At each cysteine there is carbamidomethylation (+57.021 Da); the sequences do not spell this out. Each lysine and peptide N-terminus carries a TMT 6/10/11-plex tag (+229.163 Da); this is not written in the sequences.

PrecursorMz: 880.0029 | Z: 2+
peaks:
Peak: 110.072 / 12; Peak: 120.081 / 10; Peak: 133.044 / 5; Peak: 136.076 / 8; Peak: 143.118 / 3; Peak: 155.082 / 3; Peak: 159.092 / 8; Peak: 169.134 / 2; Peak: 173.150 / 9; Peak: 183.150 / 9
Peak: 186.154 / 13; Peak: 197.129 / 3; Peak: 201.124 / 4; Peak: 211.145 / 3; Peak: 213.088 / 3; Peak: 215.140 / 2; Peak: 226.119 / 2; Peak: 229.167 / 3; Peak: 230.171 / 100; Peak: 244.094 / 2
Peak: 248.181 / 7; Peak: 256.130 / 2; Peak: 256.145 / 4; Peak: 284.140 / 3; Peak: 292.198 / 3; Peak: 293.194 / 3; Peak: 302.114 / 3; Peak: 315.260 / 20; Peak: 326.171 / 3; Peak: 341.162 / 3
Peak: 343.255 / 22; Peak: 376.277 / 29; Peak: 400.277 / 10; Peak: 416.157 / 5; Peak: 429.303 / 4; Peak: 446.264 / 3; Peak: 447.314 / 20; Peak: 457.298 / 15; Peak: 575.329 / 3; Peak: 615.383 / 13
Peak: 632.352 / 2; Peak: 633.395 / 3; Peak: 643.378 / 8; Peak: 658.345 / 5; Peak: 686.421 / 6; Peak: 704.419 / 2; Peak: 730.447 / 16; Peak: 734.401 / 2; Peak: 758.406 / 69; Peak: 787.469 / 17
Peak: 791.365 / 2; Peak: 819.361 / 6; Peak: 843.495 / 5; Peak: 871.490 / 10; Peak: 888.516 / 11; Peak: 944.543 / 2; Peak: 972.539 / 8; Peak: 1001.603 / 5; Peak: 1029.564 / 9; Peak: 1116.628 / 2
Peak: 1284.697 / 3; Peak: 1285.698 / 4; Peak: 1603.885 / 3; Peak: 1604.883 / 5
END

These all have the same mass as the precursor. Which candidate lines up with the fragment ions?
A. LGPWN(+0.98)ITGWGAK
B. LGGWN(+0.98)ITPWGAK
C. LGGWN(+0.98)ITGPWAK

C: LGGWN(+0.98)ITGPWAK.

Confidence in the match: 0.99
Fragment assignments:
376.277	y1+
447.314	y2+
633.395	y3+
730.447	y4+
787.469	y5+
888.516	y6+
1001.603	y7+
1116.628	y8+
343.255	b1+
400.277	b2+
457.298	b3+
643.378	b4+
758.406	b5+
871.490	b6+
972.539	b7+
1029.564	b8+
615.383	y3-H2O+
1284.697	y9-H2O+
315.260	a1+
429.303	a3+
843.495	a6+
944.543	a7+
155.082	internal GP
197.129	internal IT-H2O
215.140	internal IT
256.130	internal TGP
256.145	internal PW-CO
284.140	internal PW
302.114	internal WN(+0.98)
341.162	internal GPW
416.157	internal GGWN(+0.98)
159.092	immonium W
230.171	whole tag
1285.698	y9-H2O+ M+1